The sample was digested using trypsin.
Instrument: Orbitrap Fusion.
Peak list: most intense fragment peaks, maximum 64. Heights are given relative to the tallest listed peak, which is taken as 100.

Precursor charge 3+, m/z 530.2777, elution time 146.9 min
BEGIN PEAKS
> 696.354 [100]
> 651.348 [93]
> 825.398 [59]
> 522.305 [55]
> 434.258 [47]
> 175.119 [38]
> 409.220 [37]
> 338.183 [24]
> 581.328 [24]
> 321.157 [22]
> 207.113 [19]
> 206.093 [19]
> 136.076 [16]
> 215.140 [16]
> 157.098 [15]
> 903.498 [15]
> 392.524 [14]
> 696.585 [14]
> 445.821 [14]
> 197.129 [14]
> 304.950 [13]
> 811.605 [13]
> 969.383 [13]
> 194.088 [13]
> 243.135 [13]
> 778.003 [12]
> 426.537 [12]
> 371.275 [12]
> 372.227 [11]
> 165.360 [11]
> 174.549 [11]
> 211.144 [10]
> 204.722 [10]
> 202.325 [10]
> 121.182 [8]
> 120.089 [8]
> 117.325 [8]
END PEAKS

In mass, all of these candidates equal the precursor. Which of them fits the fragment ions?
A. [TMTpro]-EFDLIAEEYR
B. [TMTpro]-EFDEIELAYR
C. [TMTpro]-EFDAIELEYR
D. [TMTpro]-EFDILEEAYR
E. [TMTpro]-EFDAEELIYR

The peptide is [TMTpro]-EFDEIELAYR (B). b and y ions that find a matching peak: 5 for A, 9 for B, 5 for C, 6 for D and 5 for E.

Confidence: near certain, 99%
Fragment ions: 175.119 y1+; 338.183 y2+; 409.220 y3+; 522.305 y4+; 651.348 y5+; 434.258 b1+; 581.328 b2+; 696.354 b3+; 825.398 b4+; 321.157 y2-NH3+; 215.140 int. EI-CO; 243.135 int. EI; 136.076 Y immonium